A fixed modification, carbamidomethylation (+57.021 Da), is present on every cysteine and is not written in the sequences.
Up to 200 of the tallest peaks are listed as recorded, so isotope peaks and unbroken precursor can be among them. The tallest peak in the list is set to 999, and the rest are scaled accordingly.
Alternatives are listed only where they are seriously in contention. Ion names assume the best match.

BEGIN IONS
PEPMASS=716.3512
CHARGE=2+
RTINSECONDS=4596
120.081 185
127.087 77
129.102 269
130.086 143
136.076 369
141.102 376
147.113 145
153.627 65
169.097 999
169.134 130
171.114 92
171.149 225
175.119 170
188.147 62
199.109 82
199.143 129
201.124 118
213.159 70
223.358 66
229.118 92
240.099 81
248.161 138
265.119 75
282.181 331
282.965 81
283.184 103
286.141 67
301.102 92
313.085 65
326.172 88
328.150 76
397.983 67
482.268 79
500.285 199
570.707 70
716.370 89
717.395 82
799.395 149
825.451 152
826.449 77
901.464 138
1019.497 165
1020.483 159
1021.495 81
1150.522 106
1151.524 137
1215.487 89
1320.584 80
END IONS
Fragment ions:
mz,ion
129.102,y(1)-H2O
130.086,y(1)-NH3
136.076,imm Y
141.102,a(2)
147.113,y(1)
169.097,b(2)
248.161,y(2)
282.181,b(3)
283.184,b(3) isotope
799.395,y(7)
1150.522,y(10)
1151.524,y(10) isotope
ID: PAIMGYGPYYATK
Assignment confidence: 99%
Lower-ranked matches: none
Calculated monoisotopic mass: 1430.6904 Da
Error: -1.8 ppm
Intensity explained: 47%
Cleavages seen: 5 of 12
Precursor neutral mass: 1430.688 Da
Peptide ends: one end was not made by the enzyme
Residues whose order the peaks leave open: P1-A2, M4-Y6, G7-A11

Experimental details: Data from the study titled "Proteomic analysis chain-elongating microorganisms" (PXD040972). Sample details: organism: Clostridium kluyveri-dominated enrichment culture; material: cell pellet; medium: mineral medium. Digest: trypsin. Mass spectrometer Q Exactive, fragmentation HCD.